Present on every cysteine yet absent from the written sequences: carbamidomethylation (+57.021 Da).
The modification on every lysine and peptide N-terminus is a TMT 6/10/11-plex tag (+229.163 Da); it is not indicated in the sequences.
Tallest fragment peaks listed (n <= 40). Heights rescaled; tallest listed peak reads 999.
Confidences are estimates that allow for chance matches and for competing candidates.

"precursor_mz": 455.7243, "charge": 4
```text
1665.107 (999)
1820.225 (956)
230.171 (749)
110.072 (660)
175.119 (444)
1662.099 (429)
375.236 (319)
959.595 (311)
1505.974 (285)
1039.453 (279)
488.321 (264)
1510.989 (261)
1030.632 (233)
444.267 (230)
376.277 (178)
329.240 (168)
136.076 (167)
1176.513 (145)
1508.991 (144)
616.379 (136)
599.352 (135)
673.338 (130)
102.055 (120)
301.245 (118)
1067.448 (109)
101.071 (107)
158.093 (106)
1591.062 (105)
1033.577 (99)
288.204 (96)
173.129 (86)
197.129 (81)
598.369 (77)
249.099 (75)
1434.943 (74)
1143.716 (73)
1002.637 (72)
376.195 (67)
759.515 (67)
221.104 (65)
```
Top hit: VDNDENEHQLSLR, carrying a sodium ion in place of a proton (+21.982 Da) at an undetermined site
Match probability: 90%
Protein match: Nucleophosmin (NPM1, P06748) | Protein positions: 33-45 | Organism: Homo sapiens
Marked peaks: immonium Q = 101.071; immonium E = 102.055; immonium H = 110.072; y1-17 = 158.093; y1 = 175.119; intact tag = 230.171; y2 = 288.204; a1 = 301.245; b1 = 329.240; y3 = 375.236; b2 = 444.267; y4 = 488.321; y5-18 = 598.369; y5-17 = 599.352; y5 = 616.379; b4 = 673.338; a7 = 1039.453; b7 = 1067.448

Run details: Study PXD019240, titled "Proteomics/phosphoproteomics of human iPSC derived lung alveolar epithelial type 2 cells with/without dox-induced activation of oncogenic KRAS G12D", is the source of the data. The origin of the sample is Homo sapiens. Recorded for this sample: strain: iPSC line with NKX2-1 GFP and SFTPC tdTomato reporters; material: iPSC-derived alveolar epithelial type 2 cells; genotype: doxycycline-inducible KRAS G12D in AAVS1; extract: whole proteome; tmt mix: doxycycline vs vehicle. Protease for the digest: trypsin. Acquired on Q Exactive HF-X. Peaks come from MaxQuant's processed lists, in which most multiply charged fragments are given as 1+.